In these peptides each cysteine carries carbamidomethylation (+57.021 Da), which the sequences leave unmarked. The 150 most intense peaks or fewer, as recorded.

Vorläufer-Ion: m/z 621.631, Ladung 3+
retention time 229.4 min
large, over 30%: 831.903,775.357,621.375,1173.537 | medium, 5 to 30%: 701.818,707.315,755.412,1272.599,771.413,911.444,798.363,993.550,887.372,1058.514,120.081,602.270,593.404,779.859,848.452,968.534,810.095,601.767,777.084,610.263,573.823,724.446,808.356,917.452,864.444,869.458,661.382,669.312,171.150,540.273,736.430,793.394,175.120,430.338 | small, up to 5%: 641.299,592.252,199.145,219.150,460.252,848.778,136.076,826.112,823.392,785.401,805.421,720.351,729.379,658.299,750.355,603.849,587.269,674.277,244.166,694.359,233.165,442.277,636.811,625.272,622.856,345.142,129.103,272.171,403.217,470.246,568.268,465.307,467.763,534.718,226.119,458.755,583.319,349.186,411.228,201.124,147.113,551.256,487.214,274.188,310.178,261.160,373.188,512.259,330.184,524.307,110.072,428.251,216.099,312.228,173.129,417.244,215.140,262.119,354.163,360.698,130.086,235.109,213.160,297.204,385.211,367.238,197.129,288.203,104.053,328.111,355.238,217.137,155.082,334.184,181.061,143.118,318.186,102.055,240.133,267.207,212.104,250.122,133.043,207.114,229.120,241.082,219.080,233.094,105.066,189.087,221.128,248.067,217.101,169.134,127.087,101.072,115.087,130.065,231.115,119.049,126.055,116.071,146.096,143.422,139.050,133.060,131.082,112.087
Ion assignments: imm(Q) 101.07, imm(E) 102.06, imm(M) 104.05, imm(H) 110.07, imm(R-NH3) 112.09, imm(F) 120.08, y1 175.12, a2 219.15, y2 272.17, b3 334.18, internal SQE 345.14, y3 403.22, y4 540.27, y9++ 587.27, y10++ 636.81, y5 669.31, y6 798.36, y7 911.44, y8 1058.51, y9 1173.54, y10 1272.60
Best hit: VFSQEVDFLEEHMPR - very strong, 99%
Formula: C83H123N21O26S
Calculated monoisotopic mass: 1861.8669 Da
Intensity explained: 20%

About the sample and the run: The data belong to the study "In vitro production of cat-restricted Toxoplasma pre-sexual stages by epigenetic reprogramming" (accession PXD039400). The study's record names Homo sapiens and Toxoplasma gondii RH. Digestion was done with trypsin. These spectra were measured on Q Exactive HF.